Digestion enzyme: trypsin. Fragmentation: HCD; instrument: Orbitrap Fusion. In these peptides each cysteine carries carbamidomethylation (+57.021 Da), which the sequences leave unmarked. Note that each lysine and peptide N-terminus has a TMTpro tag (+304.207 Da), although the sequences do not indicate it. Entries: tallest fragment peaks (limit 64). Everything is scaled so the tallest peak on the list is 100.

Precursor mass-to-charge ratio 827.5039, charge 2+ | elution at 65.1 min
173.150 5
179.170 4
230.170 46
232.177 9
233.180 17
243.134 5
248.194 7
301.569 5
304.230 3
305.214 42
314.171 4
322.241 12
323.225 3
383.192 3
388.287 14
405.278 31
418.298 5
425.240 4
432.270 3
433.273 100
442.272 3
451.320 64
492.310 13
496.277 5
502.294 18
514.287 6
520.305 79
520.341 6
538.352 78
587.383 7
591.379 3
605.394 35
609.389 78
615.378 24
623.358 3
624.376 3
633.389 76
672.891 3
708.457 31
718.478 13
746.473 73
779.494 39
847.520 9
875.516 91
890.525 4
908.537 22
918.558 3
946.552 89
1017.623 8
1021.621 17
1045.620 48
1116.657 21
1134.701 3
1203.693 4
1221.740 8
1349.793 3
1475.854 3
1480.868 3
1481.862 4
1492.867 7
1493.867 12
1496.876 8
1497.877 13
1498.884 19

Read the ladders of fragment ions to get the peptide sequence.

In neutral form, the 2+ precursor at m/z 827.5039 has a mass of 1652.993 Da.

Stepping through the y ions from the C-terminus, beginning from water plus a proton (19.018):
y1 451.320: +432.302 = K(+304.21)
y2 538.352: +87.032 = S
y3 609.389: +71.037 = A
y4 708.457: +99.068 = V
y5 779.494: +71.037 = A
y6 908.537: +129.043 = E
y7 1021.621: +113.084 = L/I
y8 1134.701: +113.080 = L/I
y9 1221.740: +87.039 = S
Last y ion to whole peptide (MH+): 432.26 = Q with the terminal +304.21

With a proton (1.007) as the starting point, the b ladder from the N-terminus reads:
b1 433.273: +432.266 = Q with the terminal +304.21
b2 520.305: +87.032 = S
b3 633.389: +113.084 = L/I
b4 746.473: +113.084 = L/I
b5 875.516: +129.043 = E
b6 946.552: +71.036 = A
b7 1045.620: +99.068 = V
b8 1116.657: +71.037 = A
b9 1203.693: +87.036 = S
Last b -> MH+ - H2O (whole peptide): 432.30 = K(+304.21)

The peptide in the match is QSLLEAVASK, at 1652.996 Da by calculation. The masses do not tell L from I, so that choice is not read from the ladders.

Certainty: secure
Marked peaks: 451.32 -> y1, 538.35 -> y2, 609.39 -> y3, 708.46 -> y4, 779.49 -> y5, 908.54 -> y6, 1021.62 -> y7, 1134.70 -> y8, 1221.74 -> y9, 433.27 -> b1, 520.31 -> b2, 633.39 -> b3, 746.47 -> b4, 875.52 -> b5, 946.55 -> b6, 1045.62 -> b7, 1116.66 -> b8, 1203.69 -> b9, 520.34 -> y2-H2O, 591.38 -> y3-H2O, 890.53 -> y6-H2O, 502.29 -> b2-H2O, 615.38 -> b3-H2O, 405.28 -> a1, 492.31 -> a2, 605.39 -> a3, 718.48 -> a4, 847.52 -> a5, 918.56 -> a6, 1017.62 -> a7, 243.13 -> int. LE, 314.17 -> int. LEA, 305.21 -> whole tag